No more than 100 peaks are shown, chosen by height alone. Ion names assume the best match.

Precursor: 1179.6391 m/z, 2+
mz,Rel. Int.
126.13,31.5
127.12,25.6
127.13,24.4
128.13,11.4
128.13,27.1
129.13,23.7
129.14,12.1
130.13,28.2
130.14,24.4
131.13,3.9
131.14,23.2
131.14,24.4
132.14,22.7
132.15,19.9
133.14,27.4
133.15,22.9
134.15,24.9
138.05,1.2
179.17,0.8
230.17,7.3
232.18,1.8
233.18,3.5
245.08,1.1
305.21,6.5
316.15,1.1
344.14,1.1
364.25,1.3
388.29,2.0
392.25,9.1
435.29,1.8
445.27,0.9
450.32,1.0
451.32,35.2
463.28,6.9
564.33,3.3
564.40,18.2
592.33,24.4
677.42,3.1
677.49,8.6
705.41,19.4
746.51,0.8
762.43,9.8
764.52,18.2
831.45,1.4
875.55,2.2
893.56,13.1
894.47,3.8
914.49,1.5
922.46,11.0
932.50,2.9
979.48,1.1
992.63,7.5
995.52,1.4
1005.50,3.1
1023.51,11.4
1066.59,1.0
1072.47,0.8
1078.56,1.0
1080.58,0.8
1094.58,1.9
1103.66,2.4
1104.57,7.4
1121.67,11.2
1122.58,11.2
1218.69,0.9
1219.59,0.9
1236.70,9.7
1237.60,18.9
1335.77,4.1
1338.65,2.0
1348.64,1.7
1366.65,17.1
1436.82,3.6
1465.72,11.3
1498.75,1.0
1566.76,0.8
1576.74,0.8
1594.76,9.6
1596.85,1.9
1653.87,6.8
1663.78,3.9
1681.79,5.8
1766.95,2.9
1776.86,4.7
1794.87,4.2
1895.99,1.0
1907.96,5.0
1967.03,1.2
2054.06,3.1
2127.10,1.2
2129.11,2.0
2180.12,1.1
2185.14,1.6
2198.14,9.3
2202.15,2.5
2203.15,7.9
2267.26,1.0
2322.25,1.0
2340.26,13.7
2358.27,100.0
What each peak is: 451.32 y1 +K[TMTpro]; 564.40 y2 +I; 677.49 y3 +L; 764.52 y4 +S; 893.56 y5 +E; 992.63 y6 +V; 1121.67 y7 +E; 1236.70 y8 +D; 1335.77 y9 +V; 1436.82 y10 +T; 1596.85 y11 +C[Carbamidomethyl]; 1653.87 y12 +G; 1766.95 y13 +L; 1895.99 y14 +E; 1967.03 y15 +A; 392.25 b1 +[TMTpro]-S; 463.28 b2 +A; 592.33 b3 +E; 705.41 b4 +L; 762.43 b5 +G; 922.46 b6 +C[Carbamidomethyl]; 1023.51 b7 +T; 1122.58 b8 +V; 1237.60 b9 +D; 1366.65 b10 +E; 1465.72 b11 +V; 1594.76 b12 +E; 1681.79 b13 +S; 1794.87 b14 +L; 1907.96 b15 +I; 746.51 y4-H2O; 875.55 y5-H2O; 1103.66 y7-H2O; 1218.69 y8-H2O; 445.27 b2-H2O; 1005.50 b7-H2O; 1104.57 b8-H2O; 1219.59 b9-H2O; 1348.64 b10-H2O; 1576.74 b12-H2O; 1663.78 b13-H2O; 1776.86 b14-H2O; 364.25 a1; 435.29 a2; 564.33 a3; 677.42 a4; 894.47 a6; 995.52 a7; 1094.58 a8; 1338.65 a10; 1566.76 a12; 2358.27 p; 245.08 internal-DE; 316.15 internal-TVD; 344.14 internal-VDE; 305.21 intact tag; 126.13 tag reporter; 127.12 tag reporter; 127.13 tag reporter; 128.13 tag reporter; 128.13 tag reporter; 129.13 tag reporter; 129.14 tag reporter; 130.13 tag reporter; 130.14 tag reporter; 131.14 tag reporter; 131.14 tag reporter; 132.14 tag reporter; 132.15 tag reporter; 133.14 tag reporter; 133.15 tag reporter; 134.15 tag reporter
Candidate: [TMTpro]-SAELGC[Carbamidomethyl]TVDEVESLIK[TMTpro] [high]
Modified residues: a TMTpro tag on the N-terminus, carbamidomethylation on C6 and a TMTpro tag on K16
Chemical formula: C89[13C]14H174N20[15N]4O35S
Theoretical neutral mass: 2357.2645 Da
Precursor error: -0.4 ppm

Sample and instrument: The biological material was derived from Rattus norvegicus. Sample conditions: material: hippocampus; time: young adult (8 weeks old at start); tmt mix: ethanol gavage and water gavage rats; fraction: 18. Digestion of the proteins employed trypsin. Run on Q Exactive HF.